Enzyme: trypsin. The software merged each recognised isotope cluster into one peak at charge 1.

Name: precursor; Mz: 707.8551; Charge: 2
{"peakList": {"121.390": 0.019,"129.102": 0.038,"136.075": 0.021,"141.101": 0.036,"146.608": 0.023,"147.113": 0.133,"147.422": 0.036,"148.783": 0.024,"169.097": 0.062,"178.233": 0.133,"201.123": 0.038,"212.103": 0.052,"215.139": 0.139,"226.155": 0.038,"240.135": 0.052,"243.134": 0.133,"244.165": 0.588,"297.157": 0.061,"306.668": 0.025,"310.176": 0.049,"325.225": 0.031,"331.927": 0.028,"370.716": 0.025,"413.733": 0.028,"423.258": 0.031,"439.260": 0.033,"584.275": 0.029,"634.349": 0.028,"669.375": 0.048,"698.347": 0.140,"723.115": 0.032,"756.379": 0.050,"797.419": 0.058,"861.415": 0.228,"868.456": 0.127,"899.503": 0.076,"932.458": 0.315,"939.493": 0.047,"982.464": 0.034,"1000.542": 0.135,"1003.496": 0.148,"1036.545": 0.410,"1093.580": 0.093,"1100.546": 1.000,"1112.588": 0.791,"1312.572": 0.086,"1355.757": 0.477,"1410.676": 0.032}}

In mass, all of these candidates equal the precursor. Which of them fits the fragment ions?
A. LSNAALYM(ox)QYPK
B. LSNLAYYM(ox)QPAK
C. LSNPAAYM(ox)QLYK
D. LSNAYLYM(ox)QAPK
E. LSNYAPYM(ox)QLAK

Answer: C (LSNPAAYM(ox)QLYK).

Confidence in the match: very high, 99%
Peaks accounted for: 129.102 [y1-H2O], 136.075 [imm. Y], 147.113 [y1], 201.123 [b2], 240.135 [internal PAA], 297.157 [b3-H2O], 310.176 [y2], 423.258 [y3], 698.347 [y5], 797.419 [y6-CH4SO], 861.415 [y6], 868.456 [y7-CH4SO], 932.458 [y7], 939.493 [y8-CH4SO], 1003.496 [y8], 1036.545 [y9-CH4SO], 1100.546 [y9]